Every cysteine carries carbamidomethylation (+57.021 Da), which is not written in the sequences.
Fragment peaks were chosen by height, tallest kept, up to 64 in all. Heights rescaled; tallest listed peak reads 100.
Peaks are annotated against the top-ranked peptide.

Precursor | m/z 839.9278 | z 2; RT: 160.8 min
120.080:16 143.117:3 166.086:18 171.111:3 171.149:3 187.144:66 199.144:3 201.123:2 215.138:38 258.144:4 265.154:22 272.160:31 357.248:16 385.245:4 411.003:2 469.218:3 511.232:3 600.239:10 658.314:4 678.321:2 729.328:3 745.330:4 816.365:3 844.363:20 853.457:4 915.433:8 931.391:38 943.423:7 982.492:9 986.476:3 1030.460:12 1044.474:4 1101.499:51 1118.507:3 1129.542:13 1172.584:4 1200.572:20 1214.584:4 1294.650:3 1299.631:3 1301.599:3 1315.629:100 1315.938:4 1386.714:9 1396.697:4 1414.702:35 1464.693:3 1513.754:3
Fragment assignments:
120.080,imm. F
143.117,int. LG-CO
166.086,y1
171.111,int. LG
171.149,int. VV-CO
187.144,a2
199.144,int. VV
201.123,int. IS
215.138,b2
258.144,int. GIS
265.154,y2
272.160,b3
357.248,a4
385.245,b4
469.218,int. SPFH
511.232,int. PFHE
658.314,b12++
853.457,b8
982.492,b9
1315.629,b12
1396.697,b13-H2O
1414.702,b13
1464.693,y13
1513.754,b14
Interpretation: TLGISPFHEFADVVF (0.99)
PTMs: none | Elemental formula: C81H115N17O22 | Calculated monoisotopic mass: 1677.8403 Da | Matched intensity: 63% | Cleavages seen: 8 of 14 | Specificity: one end was not made by the enzyme | Order not fixed by the main ion series: T1-L2, S5-H8, F10-D12

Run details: Enzyme used for proteolysis: trypsin. The data come from Q Exactive Plus.